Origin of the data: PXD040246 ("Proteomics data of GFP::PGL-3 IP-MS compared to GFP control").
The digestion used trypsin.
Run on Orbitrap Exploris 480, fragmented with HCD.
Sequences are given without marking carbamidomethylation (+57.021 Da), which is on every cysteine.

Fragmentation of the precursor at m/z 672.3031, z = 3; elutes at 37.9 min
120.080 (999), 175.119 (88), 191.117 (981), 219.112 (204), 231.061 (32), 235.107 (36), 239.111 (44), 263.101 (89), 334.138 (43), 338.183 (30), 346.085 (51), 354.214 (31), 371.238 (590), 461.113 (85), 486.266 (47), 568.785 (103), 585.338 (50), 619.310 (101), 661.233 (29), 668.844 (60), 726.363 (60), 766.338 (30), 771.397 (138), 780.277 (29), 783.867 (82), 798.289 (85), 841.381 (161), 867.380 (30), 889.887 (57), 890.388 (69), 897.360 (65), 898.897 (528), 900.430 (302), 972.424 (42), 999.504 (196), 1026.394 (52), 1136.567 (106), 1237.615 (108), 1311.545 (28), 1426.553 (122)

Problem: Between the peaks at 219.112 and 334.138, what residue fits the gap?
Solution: A residue mass of 115.027, that of aspartate (D), matches the observed gap of 115.026.

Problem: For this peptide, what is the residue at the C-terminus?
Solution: Arginine, i.e. R.

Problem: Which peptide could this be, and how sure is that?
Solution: {"AFDDDDVTHVEGEVDPVR": 0.99}

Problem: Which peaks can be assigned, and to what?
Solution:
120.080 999 imm. F
175.119 88 y1
191.117 981 a2
219.112 204 b2
231.061 32 internal-DD
235.107 36 internal-FD-CO
239.111 44 internal-TH
263.101 89 internal-FD
334.138 43 b3
338.183 30 internal-VTH
346.085 51 internal-DDD
354.214 31 y3-NH3
371.238 590 y3
461.113 85 internal-DDDD
486.266 47 y4
568.785 103 y10 2+
585.338 50 y5
619.310 101 y11 2+
661.233 29 unassigned
668.844 60 y12 2+
726.363 60 y13 2+
766.338 30 unassigned
771.397 138 y7
780.277 29 unassigned
783.867 82 y14 2+
798.289 85 unassigned
841.381 161 y15 2+
867.380 30 unassigned
889.887 57 y16-H2O 2+
890.388 69 y16-NH3 2+
897.360 65 unassigned
898.897 528 y16 2+
900.430 302 y8
972.424 42 y17 2+
999.504 196 y9
1026.394 52 unassigned
1136.567 106 y10
1237.615 108 y11
1311.545 28 unassigned
1426.553 122 unassigned

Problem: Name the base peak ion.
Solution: Peak at m/z 120.080, assigned imm. F: the immonium ion of phenylalanine.

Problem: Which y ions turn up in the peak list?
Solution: y1, y3, y4, y5, y7, y8, y9, y10, y11, y12, y13, y14, y15, y16 and y17.

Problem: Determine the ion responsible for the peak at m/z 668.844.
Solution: The peak at m/z 668.844 is the ion y12 2+, which here means the last 12 residues (VTHVEGEVDPVR), charge 2+.

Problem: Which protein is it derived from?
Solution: Obg-like ATPase 1 (ola-1, P91917), residues 125 to 142.